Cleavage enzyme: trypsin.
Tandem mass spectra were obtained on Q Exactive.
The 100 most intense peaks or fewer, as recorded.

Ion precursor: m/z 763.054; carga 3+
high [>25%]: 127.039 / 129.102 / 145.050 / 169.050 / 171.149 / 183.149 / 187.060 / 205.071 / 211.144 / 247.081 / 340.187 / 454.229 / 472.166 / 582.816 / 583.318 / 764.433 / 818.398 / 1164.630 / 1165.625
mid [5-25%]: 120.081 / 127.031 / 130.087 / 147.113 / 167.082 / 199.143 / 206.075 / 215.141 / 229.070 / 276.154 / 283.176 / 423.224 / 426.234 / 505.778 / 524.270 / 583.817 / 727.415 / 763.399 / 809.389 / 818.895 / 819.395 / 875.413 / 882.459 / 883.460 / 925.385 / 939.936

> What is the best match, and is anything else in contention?
* VVPLENPDGSDPGKSGTLTFEK - high, 99%

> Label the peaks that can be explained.
ion	m/z
imm. F	120.081
y1-H2O	129.102
y1-NH3	130.087
y1	147.113
a2	171.149
b2	199.143
y2	276.154
internal-PGK	283.176
internal-PLE	340.187
y3	423.224
internal-PLEN	454.229
internal-PDGSD	472.166
y9²⁺	505.778
y4	524.270
y11²⁺	582.816
y11²⁺ 13C	583.318
y11²⁺ 13C2	583.817
y16-H2O²⁺	809.389
y16²⁺	818.398
y16²⁺ 13C	818.895
y16²⁺ 13C2	819.395
y17²⁺	875.413
y8	882.459
y8 13C	883.460
y18²⁺	939.936
y11	1164.630
y11 13C	1165.625

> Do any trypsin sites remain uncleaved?
1 altogether: after K14.

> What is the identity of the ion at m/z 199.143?
m/z 199.143 is assigned as b2, that is, the first 2 residues (VV), charge 1+.

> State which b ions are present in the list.
b2.